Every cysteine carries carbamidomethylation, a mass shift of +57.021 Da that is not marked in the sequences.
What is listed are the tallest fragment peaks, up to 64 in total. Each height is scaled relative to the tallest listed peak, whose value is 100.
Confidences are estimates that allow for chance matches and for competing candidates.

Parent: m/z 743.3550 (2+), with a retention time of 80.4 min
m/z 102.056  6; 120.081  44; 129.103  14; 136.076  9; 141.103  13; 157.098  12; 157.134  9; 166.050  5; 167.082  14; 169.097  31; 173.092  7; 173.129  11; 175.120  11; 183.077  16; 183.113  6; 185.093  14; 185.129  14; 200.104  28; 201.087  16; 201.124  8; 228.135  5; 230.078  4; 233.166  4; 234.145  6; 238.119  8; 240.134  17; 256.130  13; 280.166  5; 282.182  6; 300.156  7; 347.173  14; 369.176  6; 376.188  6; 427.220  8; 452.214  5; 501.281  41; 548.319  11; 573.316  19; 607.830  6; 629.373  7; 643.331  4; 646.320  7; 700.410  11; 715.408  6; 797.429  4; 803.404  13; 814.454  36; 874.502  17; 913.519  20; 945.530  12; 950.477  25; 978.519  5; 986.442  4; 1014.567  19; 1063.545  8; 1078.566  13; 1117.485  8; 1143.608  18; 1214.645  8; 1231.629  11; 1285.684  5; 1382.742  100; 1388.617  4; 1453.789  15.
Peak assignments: Imm-F = 120.08 | y1-H2O = 129.10 | b2-H2O = 167.08 | b2 = 185.09 | b3 = 256.13 | a2 = 157.10 | y9 = 1117.49 | b3-H2O = 238.12 | y2 = 234.15 | a3 = 228.14 | y8 = 986.44 | y12 = 1388.62
Matches:
1. PSALMIDDFDFSK (0.80)

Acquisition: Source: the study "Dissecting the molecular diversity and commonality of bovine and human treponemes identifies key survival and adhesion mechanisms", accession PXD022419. Sample conditions: organism: Treponema sp. T19; material: cell pellet. enzyme=trypsin. Mass spectrometer used: Q Exactive.